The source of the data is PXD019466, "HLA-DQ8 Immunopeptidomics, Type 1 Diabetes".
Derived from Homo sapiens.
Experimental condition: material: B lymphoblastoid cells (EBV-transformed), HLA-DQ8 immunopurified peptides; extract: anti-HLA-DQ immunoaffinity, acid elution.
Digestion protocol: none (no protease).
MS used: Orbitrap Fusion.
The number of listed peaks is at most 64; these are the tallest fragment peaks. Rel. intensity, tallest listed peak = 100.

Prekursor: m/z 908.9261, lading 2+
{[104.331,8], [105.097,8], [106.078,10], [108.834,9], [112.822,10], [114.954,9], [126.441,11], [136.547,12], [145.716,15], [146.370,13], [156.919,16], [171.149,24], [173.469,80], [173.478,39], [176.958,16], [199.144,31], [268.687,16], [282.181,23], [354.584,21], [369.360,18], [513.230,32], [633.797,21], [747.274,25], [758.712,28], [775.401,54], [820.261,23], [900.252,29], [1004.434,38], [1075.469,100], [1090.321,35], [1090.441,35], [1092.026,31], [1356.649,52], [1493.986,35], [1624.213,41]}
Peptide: VVM[Oxidation]DPALAAQYEHDLE
Match confidence: fairly high, 90%
Calculated mass: 1815.8349 Da; Precursor error: +1.5 ppm; Matched intensity: 31%; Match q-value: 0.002; Taxon: Homo sapiens; Neutral mass: 1815.838 Da; Order not fixed by the main ion series: M3-D4, P5-L7, A9-E12, H13-E16
Peak annotations: 1075.469 -> y9, 1356.649 -> y12, 1004.434 -> y8, 513.230 -> y4, 199.144 -> b2, 171.149 -> a2, 282.181 -> b3-CH4SO